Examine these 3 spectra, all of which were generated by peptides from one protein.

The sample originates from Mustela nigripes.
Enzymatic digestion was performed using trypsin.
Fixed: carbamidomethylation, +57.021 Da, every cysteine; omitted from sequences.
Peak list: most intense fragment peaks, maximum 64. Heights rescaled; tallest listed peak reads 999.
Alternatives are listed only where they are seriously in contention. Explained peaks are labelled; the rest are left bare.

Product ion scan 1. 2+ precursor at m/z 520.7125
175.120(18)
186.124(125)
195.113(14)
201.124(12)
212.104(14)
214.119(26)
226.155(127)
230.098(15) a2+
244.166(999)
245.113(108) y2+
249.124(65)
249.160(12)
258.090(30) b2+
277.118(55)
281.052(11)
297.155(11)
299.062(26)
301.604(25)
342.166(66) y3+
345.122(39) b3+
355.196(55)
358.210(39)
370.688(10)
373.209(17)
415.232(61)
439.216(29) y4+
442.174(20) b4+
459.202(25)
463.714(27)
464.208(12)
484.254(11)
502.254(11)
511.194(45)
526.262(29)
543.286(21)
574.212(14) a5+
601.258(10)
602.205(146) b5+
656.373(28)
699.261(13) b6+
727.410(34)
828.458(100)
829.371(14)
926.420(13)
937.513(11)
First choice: CPSPCPPPE
P(correct): 0.99
Probably mixed in: NVTAIQGPGGK/2 at m/z 521.29, with b2+ 214.12, y4+ 358.21, y5+ 415.23, y6+ 543.29, y7+ 656.37, y8+ 727.41, y9+ 828.46

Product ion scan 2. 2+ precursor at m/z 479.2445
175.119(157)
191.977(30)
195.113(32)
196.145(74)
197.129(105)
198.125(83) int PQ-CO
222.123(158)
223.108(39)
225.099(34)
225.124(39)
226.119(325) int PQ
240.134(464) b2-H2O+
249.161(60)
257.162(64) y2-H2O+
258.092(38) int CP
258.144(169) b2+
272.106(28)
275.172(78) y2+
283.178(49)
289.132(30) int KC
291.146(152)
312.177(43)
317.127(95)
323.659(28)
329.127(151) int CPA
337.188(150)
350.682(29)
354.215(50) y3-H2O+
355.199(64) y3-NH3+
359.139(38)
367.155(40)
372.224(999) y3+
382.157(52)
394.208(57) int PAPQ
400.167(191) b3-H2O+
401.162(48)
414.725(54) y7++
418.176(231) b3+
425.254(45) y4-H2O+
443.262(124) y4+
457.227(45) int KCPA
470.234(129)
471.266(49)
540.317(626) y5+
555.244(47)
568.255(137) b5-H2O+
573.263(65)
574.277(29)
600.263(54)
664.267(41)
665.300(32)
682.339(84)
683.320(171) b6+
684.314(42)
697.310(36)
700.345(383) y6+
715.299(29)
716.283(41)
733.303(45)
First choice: EKCPAPQK
P(correct): 0.99

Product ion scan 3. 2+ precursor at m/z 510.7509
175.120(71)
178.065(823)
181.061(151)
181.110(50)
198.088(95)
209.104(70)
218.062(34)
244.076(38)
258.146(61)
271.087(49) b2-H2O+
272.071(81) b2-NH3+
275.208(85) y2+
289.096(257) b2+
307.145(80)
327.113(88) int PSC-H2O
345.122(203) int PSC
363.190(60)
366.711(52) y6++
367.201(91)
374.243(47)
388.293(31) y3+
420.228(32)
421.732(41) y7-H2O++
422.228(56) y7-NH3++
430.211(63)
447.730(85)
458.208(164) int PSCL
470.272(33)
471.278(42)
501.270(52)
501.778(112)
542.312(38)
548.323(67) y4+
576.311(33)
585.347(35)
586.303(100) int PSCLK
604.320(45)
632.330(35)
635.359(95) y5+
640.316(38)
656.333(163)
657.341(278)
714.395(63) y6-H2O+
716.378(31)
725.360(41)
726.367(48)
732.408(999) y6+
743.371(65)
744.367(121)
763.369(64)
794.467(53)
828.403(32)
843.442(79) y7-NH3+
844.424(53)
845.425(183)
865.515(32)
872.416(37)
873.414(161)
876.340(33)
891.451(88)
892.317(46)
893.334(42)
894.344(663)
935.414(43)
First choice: CQPSCLKK
P(correct): 0.99

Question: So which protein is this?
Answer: Late cornified envelope-like proline-rich protein 1 (LOC101675221, A0A8U0T728, Mustela putorius).

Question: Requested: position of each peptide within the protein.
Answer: CQPSCLKK (31-38), EKCPAPQK (50-57), CPSPCPPPE (90-98).

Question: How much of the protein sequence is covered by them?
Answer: They account for 25 of the protein's 98 residues (26%).